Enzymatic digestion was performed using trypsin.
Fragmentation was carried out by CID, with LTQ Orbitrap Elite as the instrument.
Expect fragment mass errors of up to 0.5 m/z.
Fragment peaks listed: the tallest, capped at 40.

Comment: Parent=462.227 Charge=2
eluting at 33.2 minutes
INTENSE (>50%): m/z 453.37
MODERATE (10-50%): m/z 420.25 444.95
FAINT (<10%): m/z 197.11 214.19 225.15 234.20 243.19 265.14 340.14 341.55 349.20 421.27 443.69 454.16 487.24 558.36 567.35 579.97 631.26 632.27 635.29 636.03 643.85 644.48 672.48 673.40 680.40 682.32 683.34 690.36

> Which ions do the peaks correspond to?
234.20 = y2 +SK, 349.20 = y3 +D, 420.25 = y4 +A, 567.35 = y5 +F, 682.32 = y6 +D, 690.36 = b6, 340.14 = b3-NH3, 487.24 = b4-NH3, 558.36 = b5-NH3, 672.48 = b6-H2O, 673.40 = b6-NH3, 453.37 = precursor-H2O++, 421.27 = y4 M+1, 683.34 = y6 M+1

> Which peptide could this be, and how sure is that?
QIDFADSK
Confidence: confident

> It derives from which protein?
Permease (purP, A0AB74R5Q5), residues 380 to 387.